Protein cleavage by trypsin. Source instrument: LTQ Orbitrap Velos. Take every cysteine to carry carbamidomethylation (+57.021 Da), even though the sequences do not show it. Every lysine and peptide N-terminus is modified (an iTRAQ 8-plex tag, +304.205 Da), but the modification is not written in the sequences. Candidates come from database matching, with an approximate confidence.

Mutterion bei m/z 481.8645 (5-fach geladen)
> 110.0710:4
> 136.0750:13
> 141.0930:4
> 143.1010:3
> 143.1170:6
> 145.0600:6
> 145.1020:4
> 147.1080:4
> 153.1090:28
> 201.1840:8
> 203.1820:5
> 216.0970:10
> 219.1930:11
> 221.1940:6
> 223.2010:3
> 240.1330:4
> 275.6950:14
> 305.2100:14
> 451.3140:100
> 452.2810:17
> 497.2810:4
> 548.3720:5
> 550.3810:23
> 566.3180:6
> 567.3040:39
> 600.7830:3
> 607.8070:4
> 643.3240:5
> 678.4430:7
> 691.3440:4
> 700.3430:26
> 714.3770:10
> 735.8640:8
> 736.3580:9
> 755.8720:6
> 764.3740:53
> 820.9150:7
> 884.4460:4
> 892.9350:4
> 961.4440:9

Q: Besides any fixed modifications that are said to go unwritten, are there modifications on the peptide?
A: No, none.

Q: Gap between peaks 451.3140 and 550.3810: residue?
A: A gap of 99.0670 fits valine (V), residue mass 99.0684.

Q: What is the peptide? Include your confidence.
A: FDPEINHGANAGLSGAVK, 99%

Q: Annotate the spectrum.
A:
110.0710: H immonium
145.0600: internal-SG
216.0970: internal-SGA
275.6950: y(2)++
305.2100: intact tag
451.3140: y(1)
452.2810: b(1)
550.3810: y(2)
567.3040: b(2)
607.8070: b(8)++
643.3240: b(9)++
678.4430: y(4)
691.3440: b(10)-H2O++
700.3430: b(10)++
735.8640: b(11)++
764.3740: b(12)++
820.9150: b(13)++
892.9350: b(15)++

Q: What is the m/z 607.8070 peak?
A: The ion b(8)++ accounts for m/z 607.8070: the first 8 residues (FDPEINHG), charge 2+.

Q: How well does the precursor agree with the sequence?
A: Theoretical m/z = 481.8665, thus error = -4.1 ppm.

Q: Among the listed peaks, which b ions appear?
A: b1, b2, b8, b9, b10, b11, b12, b13 and b15.